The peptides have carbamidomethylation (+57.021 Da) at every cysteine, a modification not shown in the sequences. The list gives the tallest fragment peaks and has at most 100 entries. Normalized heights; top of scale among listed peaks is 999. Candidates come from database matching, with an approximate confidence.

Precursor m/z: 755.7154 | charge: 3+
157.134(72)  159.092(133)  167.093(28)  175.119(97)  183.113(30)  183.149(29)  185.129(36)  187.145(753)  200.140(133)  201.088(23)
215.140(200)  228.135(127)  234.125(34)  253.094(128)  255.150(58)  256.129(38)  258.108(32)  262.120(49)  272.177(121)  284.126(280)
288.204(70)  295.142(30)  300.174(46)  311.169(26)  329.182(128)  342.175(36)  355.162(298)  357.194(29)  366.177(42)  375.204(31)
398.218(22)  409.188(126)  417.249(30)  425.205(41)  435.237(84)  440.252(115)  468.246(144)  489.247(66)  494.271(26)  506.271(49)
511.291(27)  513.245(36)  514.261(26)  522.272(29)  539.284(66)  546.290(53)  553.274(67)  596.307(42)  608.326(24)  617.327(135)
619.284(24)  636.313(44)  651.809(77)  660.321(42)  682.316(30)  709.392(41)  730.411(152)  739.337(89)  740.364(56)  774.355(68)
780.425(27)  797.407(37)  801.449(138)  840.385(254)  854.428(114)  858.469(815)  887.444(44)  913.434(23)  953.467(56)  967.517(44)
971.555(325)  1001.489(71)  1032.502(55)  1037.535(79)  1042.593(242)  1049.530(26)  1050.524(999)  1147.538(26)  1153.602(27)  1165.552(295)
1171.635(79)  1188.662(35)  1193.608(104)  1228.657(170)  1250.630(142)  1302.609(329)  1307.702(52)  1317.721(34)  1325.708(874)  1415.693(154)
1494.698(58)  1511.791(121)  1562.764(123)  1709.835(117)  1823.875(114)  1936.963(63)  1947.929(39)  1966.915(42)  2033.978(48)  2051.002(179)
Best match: TLNINFFIHDPITGEQYSR
Assignment confidence: 99%
Alternative assignments: n/a
Molecular formula: C103H153N27O31; Mass error: +0.8 ppm; Intensity explained: 41%; Cleavages seen: 15 of 18; Protein: Glutamine synthetase (glnA3, A0ABY3Z7X3); Species: Streptomyces rimosus; Neutral mass: 2264.124 Da; Stretches of unproven order: T1-L2, Q16-S18
Explained peaks: 175.119 y1 +R; 553.274 y4 +QYS; 682.316 y5 +E; 739.337 y6 +G; 840.385 y7 +T; 953.467 y8 +I; 1050.524 y9 +P; 1165.552 y10 +D; 1302.609 y11 +H; 651.809 y11^2; 1415.693 y12 +I; 1562.764 y13 +F; 1709.835 y14 +F; 1823.875 y15 +N; 1936.963 y16 +I; 2051.002 y17 +N; 215.140 b2 +TL; 329.182 b3 +N; 1147.538 y10-H2O; 2033.978 y17-NH3; 311.169 b3-H2O; 539.284 b5-NH3; 187.145 a2; 342.175 NIN internal; 366.177 IHD internal; 375.204 INF internal; 398.218 FIH internal; 409.188 NFF internal; 489.247 NINF internal; 513.245 FIHD internal; 522.272 INFF internal

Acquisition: In terms of species, the sample is from Streptomyces rimosus subsp. rimosus. Sample details: material: cells. Protein digestion was performed with trypsin. The peptides were measured on Q Exactive HF. These are deconvoluted peaks, so an ion of higher charge, the precursor included, can appear at its 1+ m/z.